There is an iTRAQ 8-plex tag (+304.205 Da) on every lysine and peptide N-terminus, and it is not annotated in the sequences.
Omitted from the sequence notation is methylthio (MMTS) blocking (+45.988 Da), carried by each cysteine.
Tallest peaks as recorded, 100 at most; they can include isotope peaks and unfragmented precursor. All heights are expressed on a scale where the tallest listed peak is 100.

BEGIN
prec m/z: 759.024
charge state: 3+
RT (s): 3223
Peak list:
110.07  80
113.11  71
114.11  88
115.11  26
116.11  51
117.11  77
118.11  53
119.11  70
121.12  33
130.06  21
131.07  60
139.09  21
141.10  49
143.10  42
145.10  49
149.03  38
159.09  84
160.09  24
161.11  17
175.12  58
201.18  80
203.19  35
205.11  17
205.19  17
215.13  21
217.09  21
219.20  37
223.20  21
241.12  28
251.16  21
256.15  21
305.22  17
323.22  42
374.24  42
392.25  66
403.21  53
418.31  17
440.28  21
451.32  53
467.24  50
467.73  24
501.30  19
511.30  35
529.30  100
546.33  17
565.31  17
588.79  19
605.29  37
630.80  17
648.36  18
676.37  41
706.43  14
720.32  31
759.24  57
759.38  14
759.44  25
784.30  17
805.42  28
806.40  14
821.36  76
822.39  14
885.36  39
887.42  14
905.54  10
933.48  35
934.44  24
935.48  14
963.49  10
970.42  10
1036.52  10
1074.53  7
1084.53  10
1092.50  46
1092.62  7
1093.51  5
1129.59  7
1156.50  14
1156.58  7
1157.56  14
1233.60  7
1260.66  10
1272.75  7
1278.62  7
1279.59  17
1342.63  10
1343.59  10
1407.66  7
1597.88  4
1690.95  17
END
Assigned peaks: y1 at 175.12 | y6 at 784.30 | y7 at 885.36 | y10 at 1156.50 | b2 at 529.30 | b3 at 676.37 | b4 at 805.42 | b4++ at 403.21 | b5 at 933.48 | b5++ at 467.24 | b7++ at 588.79 | y5-CH4SO at 605.29 | y6-CH4SO at 720.32 | y7-CH4SO at 821.36 | b2-H2O at 511.30 | b2-H2O++ at 256.15 | b8-NH3++ at 630.80 | a2 at 501.30 | imm(H) at 110.07 | imm(W) at 159.09 | reporter ion at 113.11 | reporter ion at 114.11 | reporter ion at 115.11 | reporter ion at 116.11 | reporter ion at 117.11 | reporter ion at 118.11 | reporter ion at 119.11 | reporter ion at 121.12
Best match: SHFEQWGTLTDCVVM(+15.99)R (prob. 99%)
Calculated mass: 2274.0538 Da
Explained intensity: 49%
Cleavages seen: 9 of 15
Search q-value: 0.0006

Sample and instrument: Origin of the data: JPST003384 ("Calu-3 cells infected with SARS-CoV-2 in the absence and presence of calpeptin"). The material is from Homo sapiens. Conditions of this sample: strain: Calu-3; material: cells. Proteins were proteolysed with trypsin. Instrument | TripleTOF 5600.